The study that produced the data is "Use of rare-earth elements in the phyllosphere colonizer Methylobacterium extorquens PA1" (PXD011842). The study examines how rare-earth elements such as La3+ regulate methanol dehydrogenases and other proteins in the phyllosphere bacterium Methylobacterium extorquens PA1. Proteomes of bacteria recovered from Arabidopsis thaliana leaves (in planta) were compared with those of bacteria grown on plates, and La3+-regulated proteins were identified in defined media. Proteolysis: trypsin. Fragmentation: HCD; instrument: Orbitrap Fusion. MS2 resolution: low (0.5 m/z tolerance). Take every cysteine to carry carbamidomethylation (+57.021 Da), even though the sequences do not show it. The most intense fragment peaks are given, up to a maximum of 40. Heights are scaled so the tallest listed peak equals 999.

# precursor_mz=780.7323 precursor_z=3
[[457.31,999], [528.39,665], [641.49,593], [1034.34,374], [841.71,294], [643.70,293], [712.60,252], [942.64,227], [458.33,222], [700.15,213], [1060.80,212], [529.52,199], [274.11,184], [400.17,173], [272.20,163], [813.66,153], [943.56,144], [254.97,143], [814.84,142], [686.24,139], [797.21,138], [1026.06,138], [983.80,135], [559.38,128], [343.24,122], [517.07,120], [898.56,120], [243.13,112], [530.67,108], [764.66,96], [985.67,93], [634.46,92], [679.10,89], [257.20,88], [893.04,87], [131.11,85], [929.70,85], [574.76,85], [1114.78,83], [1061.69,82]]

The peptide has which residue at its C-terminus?
Arginine, written R.

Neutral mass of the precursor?
2339.175 Da, found by subtracting 1.00728 from the m/z and multiplying the difference by 3.

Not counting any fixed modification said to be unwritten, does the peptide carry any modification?
Negative.

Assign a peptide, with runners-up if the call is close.
  ICTATRPEMPAGIETALAGGAPR - 0.99

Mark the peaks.
272.20 y2; 274.11 b2; 343.24 y3; 400.17 y4; 457.31 y5; 458.33 y5 M+1; 528.39 y6; 529.52 y6 M+1; 634.46 b12-H2O²⁺; 641.49 y7; 643.70 b12²⁺; 700.15 b13²⁺; 712.60 y8; 764.66 b14²⁺; 813.66 y9; 841.71 b16-H2O²⁺; 929.70 b8; 942.64 y10; 943.56 y10 M+1; 983.80 y20²⁺; 1034.34 y21²⁺

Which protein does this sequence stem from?
Class I SAM-dependent methyltransferase (KEC54_12840, A0AAX3WL78), residues 113 to 135.

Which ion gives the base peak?
m/z 457.31 = y5; the last 5 residues (GGAPR), charge 1+.

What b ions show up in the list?
b2, b8, b12, b13 and b14.